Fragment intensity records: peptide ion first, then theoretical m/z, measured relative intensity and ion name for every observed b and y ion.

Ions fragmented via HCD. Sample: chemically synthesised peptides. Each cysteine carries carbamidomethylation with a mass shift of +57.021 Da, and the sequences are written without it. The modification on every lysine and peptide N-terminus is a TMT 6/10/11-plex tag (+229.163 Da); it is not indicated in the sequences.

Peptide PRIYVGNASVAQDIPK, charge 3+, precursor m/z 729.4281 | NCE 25
237.168 7 y(2)^2
293.710 1 y(3)^2
376.276 8 y(1)
415.253 2 y(5)^2
473.328 100 y(2)
515.306 3 b(7)^2
550.824 6 b(8)^2
586.413 15 y(3)
594.340 18 b(9)^2
643.875 21 b(10)^2
679.393 24 b(11)^2
701.440 18 y(4)
743.422 17 b(12)^2
800.936 40 b(13)^2
829.498 10 y(5)
857.478 19 b(14)^2
900.535 10 y(6)
999.604 1 y(7)
1100.641 1 b(8)
1187.673 2 b(9)
1286.742 2 b(10)
1357.779 1 b(11)

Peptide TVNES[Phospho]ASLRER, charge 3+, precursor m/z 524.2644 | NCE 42
175.119 100 y(1)
230.635 4 y(3)^2
287.177 10 y(4)^2
304.162 24 y(2)
330.693 12 y(5)^2
331.218 57 b(1)
366.212 23 y(6)^2
430.286 56 b(2)
460.263 4 y(3)
544.329 52 b(3)
573.347 3 y(4)
634.316 3 b(9)^2
673.372 11 b(4)
731.416 2 y(6)

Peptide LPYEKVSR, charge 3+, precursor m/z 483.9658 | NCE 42
175.119 45 y(1)
262.151 8 y(2)
343.254 83 b(1)
359.742 14 y(4)^2
361.219 5 y(3)
424.264 2 y(5)^2
440.307 4 b(2)
505.795 6 y(6)^2
545.339 32 b(5)^2
554.322 100 y(7)^2
594.873 7 b(6)^2
603.370 14 b(3)
718.477 2 y(4)
732.413 9 b(4)
847.520 6 y(5)
1010.583 4 y(6)
1107.636 13 y(7)

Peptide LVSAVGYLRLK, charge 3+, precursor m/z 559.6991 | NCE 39
245.184 2 y(2)^2
323.234 8 y(3)^2
343.254 93 b(1)
376.276 100 y(1)
379.776 12 y(4)^2
442.323 34 b(2)
461.308 5 y(5)^2
489.360 86 y(2)
489.819 9 y(6)^2
529.355 24 b(3)
539.353 9 y(7)^2
574.871 12 y(8)^2
594.869 31 b(9)^2
600.392 56 b(4)
618.387 41 y(9)^2
645.461 3 y(3)
651.411 4 b(10)^2
667.922 70 y(10)^2
699.460 19 b(5)
756.482 49 b(6)
758.545 2 y(4)
919.545 17 b(7)
978.630 11 y(6)
1032.629 3 b(8)
1077.698 5 y(7)
1148.735 3 y(8)
1235.767 5 y(9)

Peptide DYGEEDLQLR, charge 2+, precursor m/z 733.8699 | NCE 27
175.119 35 y(1)
288.203 5 y(2)
345.197 42 b(1)
416.262 3 y(3)
508.260 11 b(2)
529.346 100 y(4)
565.282 3 b(3)
644.373 9 y(5)
694.325 11 b(4)
773.415 6 y(6)
823.367 6 b(5)
938.394 39 b(6)
959.479 4 y(8)
1051.478 5 b(7)
1122.543 8 y(9)
1179.537 5 b(8)

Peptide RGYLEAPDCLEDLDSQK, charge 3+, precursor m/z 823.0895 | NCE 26
296.187 1 y(3)^2
303.682 1 b(3)^2
353.700 1 y(4)^2
360.224 2 b(4)^2
376.276 27 y(1)
386.271 2 b(1)
410.242 2 y(5)^2
424.745 24 b(5)^2
460.264 16 b(6)^2
467.756 2 y(6)^2
504.334 17 y(2)
508.790 5 b(7)^2
532.277 1 y(7)^2
566.303 84 b(8)^2
588.819 1 y(8)^2
591.366 57 y(3)
606.356 2 b(3)
646.319 24 b(9)^2
668.834 2 y(9)^2
702.861 26 b(10)^2
706.393 51 y(4)
719.440 2 b(4)
767.382 45 b(11)^2
774.874 18 y(11)^2
810.393 6 y(12)^2
819.477 36 y(5)
824.896 100 b(12)^2
848.483 8 b(5)
881.438 29 b(13)^2
919.520 12 b(6)
934.504 21 y(6)
938.951 41 b(14)^2
982.467 7 b(15)^2
1046.496 5 b(16)^2
1063.547 12 y(7)
1131.600 2 b(8)
1176.631 3 y(8)
1291.630 1 b(9)
1336.662 8 y(9)
1404.714 1 b(10)

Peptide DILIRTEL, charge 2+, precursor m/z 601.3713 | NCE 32
132.102 8 y(1)
261.145 3 y(2)
345.197 64 b(1)
362.192 8 y(3)
420.779 56 b(5)^2
458.281 23 b(2)
471.303 15 b(6)^2
518.293 15 y(4)
535.824 100 b(7)^2
571.365 56 b(3)
631.377 8 y(5)
684.449 28 b(4)
744.461 13 y(6)
857.545 26 y(7)

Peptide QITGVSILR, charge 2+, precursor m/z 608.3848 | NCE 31
175.119 89 y(1)
288.203 6 y(2)
358.229 74 b(1)
401.287 4 y(3)
471.313 33 b(2)
488.319 9 y(4)
572.361 23 b(3)
629.382 29 b(4)
644.409 27 y(6)
728.450 50 b(5)
745.457 61 y(7)
815.482 93 b(6)
858.541 100 y(8)
928.567 63 b(7)
1041.651 60 b(8)

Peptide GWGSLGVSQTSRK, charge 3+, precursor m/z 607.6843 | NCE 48
287.192 74 b(1)
310.208 7 y(3)^2
376.276 90 y(1)
468.277 8 y(6)^2
473.271 29 b(2)
530.292 49 b(3)
546.322 9 y(8)^2
617.324 100 b(4)
674.891 6 y(11)^2
720.457 5 y(4)
730.409 27 b(5)
787.430 73 b(6)
848.515 3 y(5)
886.498 9 b(7)
935.547 10 y(6)
973.530 3 b(8)
1091.637 7 y(8)
1348.775 6 y(11)

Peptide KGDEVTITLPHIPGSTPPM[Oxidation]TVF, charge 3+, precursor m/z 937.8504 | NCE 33
166.086 4 y(1)
265.155 6 y(2)
380.242 19 b(3)^2
444.763 9 b(4)^2
494.297 9 b(5)^2
544.821 18 b(6)^2
601.363 21 b(7)^2
610.291 5 y(5)
651.887 48 b(8)^2
707.343 36 y(6)
708.429 60 b(9)^2
756.956 14 b(10)^2
759.477 8 b(3)
825.485 100 b(11)^2
882.027 63 b(12)^2
888.519 3 b(4)
959.064 4 b(14)^2
987.588 3 b(5)
1002.580 3 b(15)^2
1049.497 7 y(10)
1053.104 13 b(16)^2
1088.635 3 b(6)
1201.719 6 b(7)
1302.767 7 b(8)
1415.851 19 b(9)
1649.963 2 b(11)
1763.047 1 b(12)

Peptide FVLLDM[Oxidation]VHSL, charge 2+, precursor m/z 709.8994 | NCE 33
110.071 100 imm H
132.102 2 y(1)
219.134 8 y(2)
356.193 64 y(3)
377.239 14 b(1)
455.261 4 y(4)
476.307 16 b(2)
589.391 25 b(3)
600.836 64 b(8)^2
602.297 6 y(5)
644.352 45 b(9)^2
702.475 19 b(4)
717.324 3 y(6)
817.502 53 b(5)
830.408 2 y(7)
943.492 2 y(8)
964.538 38 b(6)
1042.560 2 y(9)
1063.606 44 b(7)